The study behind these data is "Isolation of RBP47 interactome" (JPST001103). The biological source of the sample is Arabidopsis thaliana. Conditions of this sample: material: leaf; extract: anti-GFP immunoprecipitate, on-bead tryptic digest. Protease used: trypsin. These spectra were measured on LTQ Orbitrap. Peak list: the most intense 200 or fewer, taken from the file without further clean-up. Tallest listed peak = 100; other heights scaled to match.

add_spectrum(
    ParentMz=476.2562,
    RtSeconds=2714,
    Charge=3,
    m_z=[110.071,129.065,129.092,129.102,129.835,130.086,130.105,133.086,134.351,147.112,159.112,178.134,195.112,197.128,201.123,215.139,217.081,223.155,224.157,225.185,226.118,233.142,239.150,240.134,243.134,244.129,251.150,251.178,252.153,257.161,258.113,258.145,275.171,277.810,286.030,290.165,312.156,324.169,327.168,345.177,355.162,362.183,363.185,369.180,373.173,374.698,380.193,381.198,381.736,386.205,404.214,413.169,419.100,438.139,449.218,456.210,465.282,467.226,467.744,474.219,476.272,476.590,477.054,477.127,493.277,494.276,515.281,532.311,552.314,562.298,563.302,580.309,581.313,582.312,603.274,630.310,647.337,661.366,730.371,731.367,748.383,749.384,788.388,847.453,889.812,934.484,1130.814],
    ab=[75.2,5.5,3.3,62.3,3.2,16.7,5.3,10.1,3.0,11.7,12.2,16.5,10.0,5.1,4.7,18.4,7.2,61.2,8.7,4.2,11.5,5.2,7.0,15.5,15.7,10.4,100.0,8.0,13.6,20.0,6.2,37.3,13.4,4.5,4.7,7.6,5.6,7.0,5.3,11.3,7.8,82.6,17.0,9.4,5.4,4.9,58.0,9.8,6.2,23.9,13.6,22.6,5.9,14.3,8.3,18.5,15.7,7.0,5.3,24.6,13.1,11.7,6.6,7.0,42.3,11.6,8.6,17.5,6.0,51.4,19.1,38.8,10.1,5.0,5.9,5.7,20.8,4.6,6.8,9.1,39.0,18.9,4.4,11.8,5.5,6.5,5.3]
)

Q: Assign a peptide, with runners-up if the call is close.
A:
1. HLEISVTDKEQK, probability 99%

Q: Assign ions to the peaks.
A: immonium H (110.07) | y1-H2O (129.10) | y1-NH3 (130.09) | y1-H2O isotope (130.11) | y1 (147.11) | internal-IS (201.12) | internal-LE-CO (215.14) | internal-TD (217.08) | a2 (223.16) | a2 isotope (224.16) | b2-H2O (233.14) | internal-LE (243.13) | internal-DK (244.13) | b2 (251.15) | b2 isotope (252.15) | y2-H2O (257.16) | y2-NH3 (258.15) | y2 (275.17) | y5^2 (324.17) | internal-TDK-H2O (327.17) | internal-TDK (345.18) | internal-DKE-H2O (355.16) | b3-H2O (362.18) | b3-H2O isotope (363.19) | internal-DKE (373.17) | y6^2 (374.70) | b3 (380.19) | b3 isotope (381.20) | y3-H2O (386.21) | y3 (404.21) | a4 (465.28) | y8^2 (467.74) | internal-TDKE (474.22) | b4 (493.28) | b4 isotope (494.28) | y4-NH3 (515.28) | y4 (532.31) | a5 (552.31) | b5-H2O (562.30) | b5-H2O isotope (563.30) | b5 (580.31) | b5 isotope (581.31) | b5 2nd isotope (582.31) | y5-NH3 (630.31) | y5 (647.34) | b6-H2O (661.37) | y6-H2O (730.37) | y6 (748.38) | y6 isotope (749.38) | y7 (847.45) | y8 (934.48)

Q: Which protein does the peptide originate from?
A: ABC transporter F family member 4 (ABCF4, Q9M1H3), residues 100 to 111; it is shared, with other genes numbering 1.